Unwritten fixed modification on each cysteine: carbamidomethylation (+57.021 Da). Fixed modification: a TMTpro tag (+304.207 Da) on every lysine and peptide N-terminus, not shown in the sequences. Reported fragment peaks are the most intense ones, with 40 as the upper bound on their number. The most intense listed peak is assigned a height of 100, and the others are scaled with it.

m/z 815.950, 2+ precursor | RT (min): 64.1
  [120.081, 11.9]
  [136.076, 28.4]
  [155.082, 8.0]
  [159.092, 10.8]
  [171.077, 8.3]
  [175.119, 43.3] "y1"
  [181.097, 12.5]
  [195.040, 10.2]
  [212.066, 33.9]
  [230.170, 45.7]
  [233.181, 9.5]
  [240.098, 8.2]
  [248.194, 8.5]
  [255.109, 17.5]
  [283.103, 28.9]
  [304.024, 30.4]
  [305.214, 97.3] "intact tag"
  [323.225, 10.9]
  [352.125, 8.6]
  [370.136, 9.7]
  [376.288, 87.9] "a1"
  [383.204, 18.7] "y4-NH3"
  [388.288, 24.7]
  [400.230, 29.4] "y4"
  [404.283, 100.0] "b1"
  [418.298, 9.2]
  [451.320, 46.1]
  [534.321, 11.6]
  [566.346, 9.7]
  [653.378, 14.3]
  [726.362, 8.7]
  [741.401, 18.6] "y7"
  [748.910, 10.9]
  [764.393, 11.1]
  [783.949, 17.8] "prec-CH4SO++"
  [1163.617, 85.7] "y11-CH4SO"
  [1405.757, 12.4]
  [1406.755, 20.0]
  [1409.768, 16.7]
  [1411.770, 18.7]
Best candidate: VPM(+15.99)LEQNVPGAR
Confidence: fairly confident, 90%
PTMs: oxidation on M3; Explained intensity: 49%; Cleavages seen: 4 of 11; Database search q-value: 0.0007; Protein's organism: Rattus norvegicus

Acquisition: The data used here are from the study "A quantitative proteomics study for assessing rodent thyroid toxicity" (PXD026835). Taxonomy: Rattus norvegicus. The sample: strain: Wistar (RjHan:WI), male; material: liver; fraction: 2. The proteins had been digested by trypsin. Precursors were fragmented using HCD; instrument: Q Exactive HF.